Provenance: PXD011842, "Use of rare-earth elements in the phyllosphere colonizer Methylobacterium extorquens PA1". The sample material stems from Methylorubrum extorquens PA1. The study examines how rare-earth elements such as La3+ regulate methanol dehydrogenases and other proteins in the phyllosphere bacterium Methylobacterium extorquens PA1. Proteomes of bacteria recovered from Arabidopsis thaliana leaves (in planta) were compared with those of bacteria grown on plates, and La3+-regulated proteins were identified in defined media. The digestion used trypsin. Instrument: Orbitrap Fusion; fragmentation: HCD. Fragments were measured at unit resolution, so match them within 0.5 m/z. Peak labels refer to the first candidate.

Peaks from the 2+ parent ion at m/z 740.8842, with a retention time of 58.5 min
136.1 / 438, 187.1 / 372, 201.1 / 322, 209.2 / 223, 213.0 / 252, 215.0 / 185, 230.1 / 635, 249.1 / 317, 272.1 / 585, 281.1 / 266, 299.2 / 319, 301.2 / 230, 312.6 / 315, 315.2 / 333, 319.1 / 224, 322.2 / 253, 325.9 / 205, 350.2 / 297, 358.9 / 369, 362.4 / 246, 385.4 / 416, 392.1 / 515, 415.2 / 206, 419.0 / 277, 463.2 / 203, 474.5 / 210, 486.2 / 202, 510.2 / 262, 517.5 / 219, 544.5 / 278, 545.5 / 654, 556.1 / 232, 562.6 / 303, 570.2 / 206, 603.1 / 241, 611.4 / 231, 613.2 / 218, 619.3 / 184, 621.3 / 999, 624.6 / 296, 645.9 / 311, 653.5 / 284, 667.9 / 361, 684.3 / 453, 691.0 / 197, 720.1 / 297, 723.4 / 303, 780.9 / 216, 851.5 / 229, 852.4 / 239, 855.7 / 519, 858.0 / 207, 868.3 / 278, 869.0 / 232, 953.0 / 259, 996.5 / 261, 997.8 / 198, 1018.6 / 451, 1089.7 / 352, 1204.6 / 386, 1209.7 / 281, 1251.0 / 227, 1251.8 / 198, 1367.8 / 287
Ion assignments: 272.1 [y2+ +PR] | 385.4 [y3+ +I] | 621.3 [y5+ +HV] | 855.7 [y7+ +SF] | 1018.6 [y8+ +Y] | 1089.7 [y9+ +A] | 545.5 [y9++] | 1204.6 [y10+ +D] | 603.1 [y10++] | 1367.8 [y11+ +Y] | 684.3 [y11++] | 392.1 [b3+ +IYD] | 463.2 [b4+ +A] | 1209.7 [b10+] | 249.1 [a2+] | 136.1 [immonium Y]
Peptide matches:
1. IYDAYSFHVIPR 0.99
Mods: none | Monoisotopic mass: 1479.7510 Da | Precursor error: +1.9 ppm | Organism: Methylorubrum extorquens | Order not fixed by the main ion series: S6-F7, H8-V9, P11-R12